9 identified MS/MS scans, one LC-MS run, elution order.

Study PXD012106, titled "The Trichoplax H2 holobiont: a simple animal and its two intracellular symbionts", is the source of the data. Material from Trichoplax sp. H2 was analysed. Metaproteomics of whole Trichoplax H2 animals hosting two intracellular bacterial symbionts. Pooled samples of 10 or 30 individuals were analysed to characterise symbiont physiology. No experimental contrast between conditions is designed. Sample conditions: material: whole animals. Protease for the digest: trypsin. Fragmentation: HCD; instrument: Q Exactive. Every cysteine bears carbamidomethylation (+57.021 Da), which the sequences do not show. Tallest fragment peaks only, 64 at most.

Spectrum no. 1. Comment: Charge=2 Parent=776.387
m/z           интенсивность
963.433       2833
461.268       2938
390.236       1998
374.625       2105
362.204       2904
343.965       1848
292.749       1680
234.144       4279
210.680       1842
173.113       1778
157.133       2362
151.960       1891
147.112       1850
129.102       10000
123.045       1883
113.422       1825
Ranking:
* KITM[+15.9949]VSGGDGEVGASK (90%)
Matched peaks: 129.102 (y1-H2O) | 147.112 (y1) | 234.144 (y2) | 362.204 (y4) | 461.268 (y5) | 963.433 (y11)

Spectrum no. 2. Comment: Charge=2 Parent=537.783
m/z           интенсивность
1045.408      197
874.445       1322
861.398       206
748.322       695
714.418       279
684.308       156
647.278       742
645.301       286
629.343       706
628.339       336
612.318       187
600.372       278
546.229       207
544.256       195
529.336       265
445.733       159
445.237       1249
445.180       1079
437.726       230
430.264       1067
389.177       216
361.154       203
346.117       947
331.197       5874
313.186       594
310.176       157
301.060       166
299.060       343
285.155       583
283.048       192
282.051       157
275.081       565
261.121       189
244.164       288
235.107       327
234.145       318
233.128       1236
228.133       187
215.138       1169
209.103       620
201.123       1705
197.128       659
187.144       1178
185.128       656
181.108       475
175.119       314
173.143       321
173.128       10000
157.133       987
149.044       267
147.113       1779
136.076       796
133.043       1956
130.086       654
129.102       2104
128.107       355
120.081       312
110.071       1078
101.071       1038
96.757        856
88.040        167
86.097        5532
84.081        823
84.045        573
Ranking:
* TVCNAVVPSK (99%)
Matched peaks: 84.081 (imm. K-NH3) | 129.102 (y1-H2O) | 130.086 (y1-NH3) | 133.043 (imm. C(cam)) | 147.113 (y1) | 173.128 (a2) | 197.128 (VP internal) | 201.123 (b2) | 234.145 (y2) | 275.081 (CN internal) | 285.155 (NAV internal) | 313.186 (y3-H2O) | 331.197 (y3) | 346.117 (CNA internal) | 361.154 (b3) | 430.264 (y4) | 437.726 (y8++) | 529.336 (y5) | 546.229 (b5) | 600.372 (y6) | 645.301 (b6) | 714.418 (y7) | 874.445 (y8)

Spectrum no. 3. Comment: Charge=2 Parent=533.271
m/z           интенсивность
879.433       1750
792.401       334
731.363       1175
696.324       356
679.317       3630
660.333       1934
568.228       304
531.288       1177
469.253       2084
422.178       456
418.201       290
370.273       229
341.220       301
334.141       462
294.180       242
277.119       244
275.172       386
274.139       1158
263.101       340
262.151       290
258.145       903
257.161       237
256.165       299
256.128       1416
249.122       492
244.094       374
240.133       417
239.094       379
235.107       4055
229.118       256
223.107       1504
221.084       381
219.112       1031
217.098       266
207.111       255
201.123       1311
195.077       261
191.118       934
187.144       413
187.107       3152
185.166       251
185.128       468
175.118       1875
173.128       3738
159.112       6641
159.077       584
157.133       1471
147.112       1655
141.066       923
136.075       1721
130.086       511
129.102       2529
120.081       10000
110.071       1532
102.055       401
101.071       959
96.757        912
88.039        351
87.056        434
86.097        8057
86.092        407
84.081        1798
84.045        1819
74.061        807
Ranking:
* SVSLGSICSR (99%)
Matched peaks: 86.097 (imm. L/I) | 159.112 (a2) | 175.118 (y1) | 187.107 (b2) | 240.133 (SLG-H2O internal) | 256.128 (b3-H2O) | 258.145 (SLG internal) | 262.151 (y2) | 274.139 (b3) | 422.178 (y3) | 679.317 (y6) | 792.401 (y7) | 879.433 (y8)

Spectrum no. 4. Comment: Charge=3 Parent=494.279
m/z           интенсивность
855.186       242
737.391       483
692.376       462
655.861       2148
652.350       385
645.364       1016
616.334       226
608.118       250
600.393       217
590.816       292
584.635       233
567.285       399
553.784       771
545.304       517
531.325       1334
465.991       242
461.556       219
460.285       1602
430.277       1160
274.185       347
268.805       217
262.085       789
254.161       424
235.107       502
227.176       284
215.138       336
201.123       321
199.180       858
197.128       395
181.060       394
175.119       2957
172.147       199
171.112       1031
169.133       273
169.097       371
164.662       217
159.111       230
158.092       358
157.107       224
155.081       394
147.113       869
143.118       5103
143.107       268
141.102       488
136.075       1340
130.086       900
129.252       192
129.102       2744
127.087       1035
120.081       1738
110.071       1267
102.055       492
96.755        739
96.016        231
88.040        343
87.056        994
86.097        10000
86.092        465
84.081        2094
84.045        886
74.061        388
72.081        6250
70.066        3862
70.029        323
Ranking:
* GLPRPSEVNASVVR (99%)
Matched peaks: 70.066 (imm. P) | 72.081 (imm. V) | 84.045 (imm. E-H2O) | 86.097 (imm. L/I) | 87.056 (imm. N) | 102.055 (imm. E) | 143.118 (a2) | 157.107 (y1-H2O) | 158.092 (y1-NH3) | 171.112 (b2) | 175.119 (y1) | 254.161 (PR internal) | 274.185 (y2) | 460.285 (y4) | 531.325 (y5) | 567.285 (PRPSE internal) | 645.364 (y6) | 655.861 (y12++) | 737.391 (b7)

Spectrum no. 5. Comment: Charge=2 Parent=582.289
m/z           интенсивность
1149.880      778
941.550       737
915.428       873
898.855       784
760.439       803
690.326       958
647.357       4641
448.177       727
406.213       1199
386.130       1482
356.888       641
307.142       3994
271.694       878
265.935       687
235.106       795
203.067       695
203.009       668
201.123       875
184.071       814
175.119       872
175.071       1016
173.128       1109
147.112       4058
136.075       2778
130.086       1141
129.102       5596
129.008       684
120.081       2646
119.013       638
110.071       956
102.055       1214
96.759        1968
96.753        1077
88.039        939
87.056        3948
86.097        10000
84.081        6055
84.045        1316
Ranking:
* DSNSILQVCK (99%)
Matched peaks: 84.045 (imm. Q-NH3) | 84.081 (imm. K-NH3) | 86.097 (imm. L/I) | 87.056 (imm. N) | 88.039 (a1) | 129.102 (y1-H2O) | 130.086 (y1-NH3) | 147.112 (y1) | 173.128 (SI-CO internal) | 175.071 (a2) | 201.123 (SI internal) | 203.067 (b2) | 307.142 (y2) | 386.130 (b4-H2O) | 406.213 (y3) | 647.357 (y5) | 760.439 (y6)

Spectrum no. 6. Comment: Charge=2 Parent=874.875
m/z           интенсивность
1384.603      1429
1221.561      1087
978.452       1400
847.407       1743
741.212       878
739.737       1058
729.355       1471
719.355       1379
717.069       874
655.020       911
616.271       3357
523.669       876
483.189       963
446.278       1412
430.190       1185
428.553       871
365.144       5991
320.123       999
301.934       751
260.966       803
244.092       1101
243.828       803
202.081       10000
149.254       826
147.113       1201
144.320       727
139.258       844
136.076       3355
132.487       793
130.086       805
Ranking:
* SNYYNEMQTAEEAAK (99%)
Matched peaks: 130.086 (y1-NH3) | 136.076 (imm. Y) | 147.113 (y1) | 202.081 (b2) | 244.092 (NE internal) | 365.144 (b3) | 430.190 (QTAE internal) | 719.355 (y7) | 847.407 (y8) | 978.452 (y9) | 1384.603 (y12)

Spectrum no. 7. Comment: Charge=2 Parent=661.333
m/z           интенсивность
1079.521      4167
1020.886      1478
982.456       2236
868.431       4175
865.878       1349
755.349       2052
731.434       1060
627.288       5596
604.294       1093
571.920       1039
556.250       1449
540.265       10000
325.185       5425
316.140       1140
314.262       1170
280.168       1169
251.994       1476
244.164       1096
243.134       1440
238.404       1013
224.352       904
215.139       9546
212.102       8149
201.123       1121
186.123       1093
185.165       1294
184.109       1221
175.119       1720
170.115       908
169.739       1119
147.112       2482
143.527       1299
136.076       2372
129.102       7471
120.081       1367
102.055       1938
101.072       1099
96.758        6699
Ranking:
* LEPNLQASMYR (99%)
Matched peaks: 101.072 (imm. Q) | 102.055 (imm. E) | 136.076 (imm. Y) | 175.119 (y1) | 184.109 (PN-CO internal) | 212.102 (PN internal) | 215.139 (a2) | 243.134 (b2) | 325.185 (PNL internal) | 540.265 (y9++) | 556.250 (y4) | 627.288 (y5) | 755.349 (y6) | 868.431 (y7) | 982.456 (y8) | 1079.521 (y9)

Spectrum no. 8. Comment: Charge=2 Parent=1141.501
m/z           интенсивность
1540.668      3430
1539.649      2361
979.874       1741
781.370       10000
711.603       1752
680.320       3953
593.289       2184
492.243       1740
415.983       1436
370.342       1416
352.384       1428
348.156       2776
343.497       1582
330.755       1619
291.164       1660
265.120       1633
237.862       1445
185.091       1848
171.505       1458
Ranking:
* TTYTFEGDDEQTLTSTSNGSK (90%)
Matched peaks: 185.091 (b2-H2O) | 265.120 (TY internal) | 291.164 (y3) | 348.156 (b3-H2O) | 492.243 (y5) | 593.289 (y6) | 680.320 (y7) | 781.370 (y8) | 1539.649 (y15)

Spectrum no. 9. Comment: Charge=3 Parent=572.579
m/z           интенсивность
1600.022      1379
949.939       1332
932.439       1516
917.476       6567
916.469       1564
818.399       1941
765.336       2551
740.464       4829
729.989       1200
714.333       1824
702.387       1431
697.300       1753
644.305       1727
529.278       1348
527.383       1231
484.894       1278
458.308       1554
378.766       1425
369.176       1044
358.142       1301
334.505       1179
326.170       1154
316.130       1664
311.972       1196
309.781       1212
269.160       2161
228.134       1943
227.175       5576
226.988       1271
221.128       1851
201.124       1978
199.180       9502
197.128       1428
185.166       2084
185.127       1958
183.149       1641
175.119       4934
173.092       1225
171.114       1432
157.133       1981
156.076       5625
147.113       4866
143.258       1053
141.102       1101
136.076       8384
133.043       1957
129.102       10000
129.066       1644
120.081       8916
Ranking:
* APAM[+15.9949]FYQCSDIM[+15.9949]IH (90%)
Matched peaks: 120.081 (imm. F) | 133.043 (imm. C(cam)) | 136.076 (imm. Y) | 141.102 (a2) | 156.076 (y1) | 269.160 (y2) | 316.130 (PAM[+15.9949] internal) | 529.278 (y4) | 644.305 (y5) | 697.300 (b6)